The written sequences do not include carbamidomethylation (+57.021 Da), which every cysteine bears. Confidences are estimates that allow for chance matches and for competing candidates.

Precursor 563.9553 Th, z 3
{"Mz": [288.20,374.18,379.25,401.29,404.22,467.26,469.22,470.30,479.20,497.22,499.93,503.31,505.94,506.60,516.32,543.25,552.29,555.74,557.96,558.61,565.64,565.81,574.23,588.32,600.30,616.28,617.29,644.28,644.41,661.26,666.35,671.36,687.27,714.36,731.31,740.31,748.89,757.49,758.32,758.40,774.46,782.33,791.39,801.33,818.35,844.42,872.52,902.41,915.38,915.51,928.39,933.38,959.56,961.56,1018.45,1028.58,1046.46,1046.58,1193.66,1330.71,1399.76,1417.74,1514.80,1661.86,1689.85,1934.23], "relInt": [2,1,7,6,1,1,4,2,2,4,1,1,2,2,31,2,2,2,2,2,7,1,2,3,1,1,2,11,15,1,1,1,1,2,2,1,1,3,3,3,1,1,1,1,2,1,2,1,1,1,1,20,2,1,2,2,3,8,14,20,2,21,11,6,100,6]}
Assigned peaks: y2 288.20 | y3 401.29 | y4 516.32 | y5 644.41 | y6 757.49 | y6++ 379.25 | y7 872.52 | y8 959.56 | y9 1046.58 | y10 1193.66 | y11 1330.71 | y12 1417.74 | y13 1514.80 | b4 497.22 | b5 644.28 | b6 731.31 | b7 818.35 | b8 933.38 | b9 1046.46 | y9-H2O 1028.58 | y10-H2O++ 588.32 | y12-H2O 1399.76 | y13-H2O++ 748.89 | b4-H2O 479.20 | b8-H2O 915.38 | a4 469.22 | a5 616.28 | precursor-H2O+++ 557.96 | precursor 1689.85 | int LKDL 470.30
Assignment: [Formyl]-FPSHFSSDLKDLLR [85%]
Mods: formylation on the N-terminus
Elemental formula: C77H116N20O23
Calculated monoisotopic mass: 1688.8522 Da
Mass error: -4.8 ppm
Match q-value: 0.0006
Precursor neutral mass: 1688.844 Da

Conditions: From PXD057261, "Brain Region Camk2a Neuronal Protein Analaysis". Sample organism: Mus musculus. Digestion: trypsin. Instrument of acquisition: timsTOF Pro.